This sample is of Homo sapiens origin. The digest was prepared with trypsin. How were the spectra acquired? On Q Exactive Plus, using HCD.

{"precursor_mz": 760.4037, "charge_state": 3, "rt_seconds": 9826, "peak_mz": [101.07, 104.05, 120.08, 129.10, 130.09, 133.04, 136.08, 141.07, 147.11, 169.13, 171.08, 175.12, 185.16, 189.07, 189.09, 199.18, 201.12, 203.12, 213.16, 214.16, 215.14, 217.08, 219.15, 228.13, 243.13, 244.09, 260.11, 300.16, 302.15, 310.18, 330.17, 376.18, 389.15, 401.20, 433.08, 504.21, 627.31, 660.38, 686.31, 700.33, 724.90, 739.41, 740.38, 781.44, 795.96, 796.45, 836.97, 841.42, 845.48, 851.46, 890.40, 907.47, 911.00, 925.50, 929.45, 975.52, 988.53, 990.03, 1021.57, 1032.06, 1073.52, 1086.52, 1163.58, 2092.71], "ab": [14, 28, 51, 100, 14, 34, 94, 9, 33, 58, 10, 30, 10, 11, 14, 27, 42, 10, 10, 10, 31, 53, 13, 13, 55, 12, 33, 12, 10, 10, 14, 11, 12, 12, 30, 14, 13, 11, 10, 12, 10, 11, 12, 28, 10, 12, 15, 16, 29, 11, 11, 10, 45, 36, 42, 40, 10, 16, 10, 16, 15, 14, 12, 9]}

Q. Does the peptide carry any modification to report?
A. No, none.

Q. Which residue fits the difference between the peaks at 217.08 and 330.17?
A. Gap: 113.09 | Match: leucine or isoleucine (L/I) | Residue mass: 113.08

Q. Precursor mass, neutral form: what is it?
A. Applying (m/z − 1.00728) × 3 yields 2278.189 Da.

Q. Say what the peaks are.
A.
* 101.07 = Imm-Q
* 104.05 = Imm-M
* 129.10 = y1-H2O
* 130.09 = y1-NH3
* 136.08 = Imm-Y
* 147.11 = y1
* 189.09 = a2
* 217.08 = b2
* 300.16 = internal IEG
* 330.17 = b3
* 389.15 = internal EMQ
* 660.38 = y11^2
* 724.90 = y12^2
* 781.44 = y13^2
* 836.97 = y14-NH3^2
* 845.48 = y14^2
* 911.00 = y15^2
* 975.52 = y16^2
* 1021.57 = y8
* 1032.06 = y17^2

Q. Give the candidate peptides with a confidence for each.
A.
  TDLEMQIEGLKEELAYLRK, probability 0.99